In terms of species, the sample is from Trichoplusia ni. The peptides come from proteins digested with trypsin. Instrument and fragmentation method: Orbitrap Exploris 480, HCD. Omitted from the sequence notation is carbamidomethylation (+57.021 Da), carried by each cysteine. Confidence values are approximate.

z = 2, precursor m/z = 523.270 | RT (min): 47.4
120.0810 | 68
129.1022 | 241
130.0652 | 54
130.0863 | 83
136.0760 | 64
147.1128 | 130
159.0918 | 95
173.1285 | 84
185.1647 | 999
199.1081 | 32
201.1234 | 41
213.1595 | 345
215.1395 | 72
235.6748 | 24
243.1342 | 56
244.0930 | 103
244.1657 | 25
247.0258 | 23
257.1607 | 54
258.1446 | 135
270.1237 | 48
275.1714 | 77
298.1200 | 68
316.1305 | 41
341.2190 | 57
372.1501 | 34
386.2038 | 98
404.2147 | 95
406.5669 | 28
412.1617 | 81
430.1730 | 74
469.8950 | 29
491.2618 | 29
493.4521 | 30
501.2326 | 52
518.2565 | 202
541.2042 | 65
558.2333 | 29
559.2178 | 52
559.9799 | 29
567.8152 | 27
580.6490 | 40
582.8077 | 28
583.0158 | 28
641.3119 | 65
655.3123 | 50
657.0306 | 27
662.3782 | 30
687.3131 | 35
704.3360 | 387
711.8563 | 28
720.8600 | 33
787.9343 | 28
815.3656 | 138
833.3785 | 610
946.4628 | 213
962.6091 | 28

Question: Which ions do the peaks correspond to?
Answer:
ion	m/z
y1 +K	147.1128
y2 +Q	275.1714
y3 +E	404.2147
y4 +N	518.2565
y5 +W	704.3360
y6 +E	833.3785
y7 +L	946.4628
b2 +VL	213.1595
y1-H2O	129.1022
y1-NH3	130.0863
y2-H2O	257.1607
y2-NH3	258.1446
y3-H2O	386.2038
y4-NH3	501.2326
y5-NH3	687.3131
y6-H2O	815.3656
a2	185.1647
LE-CO internal	215.1395
LE internal	243.1342
NE internal	244.0930
EW-H2O internal	298.1200
EW internal	316.1305
NEQ internal	372.1501
EWN-H2O internal	412.1617
EWN internal	430.1730
WNEQ internal	558.2333
EWNE internal	559.2178
imm W	159.0918

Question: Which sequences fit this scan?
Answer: VLEWNEQK (99%)

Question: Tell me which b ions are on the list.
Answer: b2.